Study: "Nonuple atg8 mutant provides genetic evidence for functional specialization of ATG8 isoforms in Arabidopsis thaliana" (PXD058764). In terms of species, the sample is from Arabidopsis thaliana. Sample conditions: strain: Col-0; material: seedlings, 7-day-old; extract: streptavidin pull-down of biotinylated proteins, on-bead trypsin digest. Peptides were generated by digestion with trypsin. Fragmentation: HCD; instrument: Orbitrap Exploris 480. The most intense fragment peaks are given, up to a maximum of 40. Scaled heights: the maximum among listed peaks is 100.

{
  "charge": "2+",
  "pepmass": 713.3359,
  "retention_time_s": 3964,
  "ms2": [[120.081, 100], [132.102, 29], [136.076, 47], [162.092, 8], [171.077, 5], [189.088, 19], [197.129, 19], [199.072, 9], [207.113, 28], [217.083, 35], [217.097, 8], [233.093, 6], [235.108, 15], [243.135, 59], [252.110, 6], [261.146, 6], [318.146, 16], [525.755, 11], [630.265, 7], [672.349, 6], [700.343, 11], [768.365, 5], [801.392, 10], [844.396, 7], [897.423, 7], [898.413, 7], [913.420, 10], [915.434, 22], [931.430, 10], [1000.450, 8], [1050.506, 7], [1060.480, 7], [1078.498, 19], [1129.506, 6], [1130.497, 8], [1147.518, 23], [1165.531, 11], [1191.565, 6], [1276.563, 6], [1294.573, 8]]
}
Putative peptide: FSTLNHTNYSEL
Assignment confidence: confident
Mods: none; Calculated mass: 1424.6572 Da; Error: +0.0 ppm; Termini: one end was not made by the enzyme
Peak labels: 120.081 -> immonium F, 243.135 -> y2-H2O, 136.076 -> immonium Y, 217.083 -> int. SE, 132.102 -> y1, 207.113 -> a2, 1147.518 -> b10-H2O, 915.434 -> b8, 1078.498 -> b9, 189.088 -> int. ST, 318.146 -> b3-H2O, 235.108 -> b2, 1165.531 -> b10, 700.343 -> b6, 801.392 -> b7, 199.072 -> int. SE-H2O, 217.097 -> b2-H2O, 1294.573 -> b11, 1050.506 -> a9, 1060.480 -> b9-H2O, 897.423 -> b8-H2O, 898.413 -> b8-NH3, 1276.563 -> b11-H2O, 252.110 -> int. NH, 1191.565 -> y10, 261.146 -> y2, 672.349 -> a6, 171.077 -> int. ST-H2O